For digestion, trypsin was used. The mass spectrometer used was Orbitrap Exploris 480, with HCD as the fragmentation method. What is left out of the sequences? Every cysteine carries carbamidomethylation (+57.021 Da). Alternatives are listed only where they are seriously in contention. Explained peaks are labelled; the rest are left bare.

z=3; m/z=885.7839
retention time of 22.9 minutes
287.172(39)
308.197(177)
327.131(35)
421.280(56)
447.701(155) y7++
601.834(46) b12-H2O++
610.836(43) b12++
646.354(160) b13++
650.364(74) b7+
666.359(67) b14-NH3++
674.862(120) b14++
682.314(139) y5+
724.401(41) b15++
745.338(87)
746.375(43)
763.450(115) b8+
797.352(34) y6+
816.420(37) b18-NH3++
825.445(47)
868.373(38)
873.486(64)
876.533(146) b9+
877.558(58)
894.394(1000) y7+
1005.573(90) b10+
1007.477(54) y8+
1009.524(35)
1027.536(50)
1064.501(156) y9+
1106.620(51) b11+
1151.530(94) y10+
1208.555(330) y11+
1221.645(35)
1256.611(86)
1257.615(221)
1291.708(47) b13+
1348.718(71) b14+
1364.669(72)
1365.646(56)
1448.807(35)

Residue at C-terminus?
Arginine [R].

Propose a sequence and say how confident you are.
IAAGHTVLIETNAGVGSGIPDSEYQR (confident)

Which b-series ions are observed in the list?
b7, b8, b9, b10, b11, b12, b13, b14 and b15.

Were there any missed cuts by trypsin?
Missed sites: 0.

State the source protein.
Alanine dehydrogenase (BHS09_20405, A0AAE6KT99), residues 27 to 52 (other genes whose proteins hold it: 2).